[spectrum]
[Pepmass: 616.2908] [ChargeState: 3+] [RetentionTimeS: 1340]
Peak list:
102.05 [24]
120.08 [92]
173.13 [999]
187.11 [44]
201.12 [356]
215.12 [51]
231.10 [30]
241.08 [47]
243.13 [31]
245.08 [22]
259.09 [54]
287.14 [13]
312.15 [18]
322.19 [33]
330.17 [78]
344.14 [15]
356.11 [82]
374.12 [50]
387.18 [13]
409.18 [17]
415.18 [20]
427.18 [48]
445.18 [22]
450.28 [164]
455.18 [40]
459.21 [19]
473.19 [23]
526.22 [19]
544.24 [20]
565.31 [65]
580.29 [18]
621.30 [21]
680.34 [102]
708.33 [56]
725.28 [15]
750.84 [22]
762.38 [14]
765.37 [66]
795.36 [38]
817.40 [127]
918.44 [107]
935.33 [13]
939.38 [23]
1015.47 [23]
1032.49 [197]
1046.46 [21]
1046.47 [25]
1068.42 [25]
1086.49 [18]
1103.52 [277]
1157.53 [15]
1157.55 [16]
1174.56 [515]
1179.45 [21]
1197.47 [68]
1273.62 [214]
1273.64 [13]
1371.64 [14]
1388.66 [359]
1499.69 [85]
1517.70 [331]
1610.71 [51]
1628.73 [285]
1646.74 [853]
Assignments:
mz,ion
450.28,y3 +FRK
565.31,y4 +D
680.34,y5 +D
817.40,y6 +H
918.44,y7 +T
1032.49,y8 +N
1103.52,y9 +A
1174.56,y10 +A
1273.64,y11 +V
1388.66,y12 +D
1517.70,y13 +E
1646.74,y14 +E
201.12,b2 +SL
330.17,b3 +E
459.21,b4 +E
1015.47,y8-NH3
1086.49,y9-NH3
1157.53,y10-NH3
1371.64,y12-NH3
1499.69,y13-H2O
750.84,y13-NH3^2+
1628.73,y14-H2O
312.15,b3-H2O
173.13,a2
231.10,int. EE-CO
241.08,int. EE-H2O
243.13,int. LE
245.08,int. ED
259.09,int. EE
344.14,int. EDV
356.11,int. EED-H2O
374.12,int. EED
415.18,int. EDVA
473.19,int. EEDV
102.05,immonium E
120.08,immonium F
Candidate: SLEEDVAANTHDDFRK
Probability correct: 99%
Alternative assignments: none in contention
Mods: none
Elemental formula: C77H119N23O30
Monoisotopic mass: 1845.8493 Da
Error: +0.7 ppm
Matched intensity: 84%
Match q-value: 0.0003
Taxon: Cucumis melo
Observed mass: 1845.851 Da
Order not shown by the fragments: S1-L2, F14-K16

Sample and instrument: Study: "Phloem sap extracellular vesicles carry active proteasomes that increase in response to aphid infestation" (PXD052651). Sample: Cucumis melo var. momordica. Conditions of this sample: material: phloem sap extracellular vesicles. The protein sample was treated with trypsin for digestion. MS instrument: TripleTOF 5600.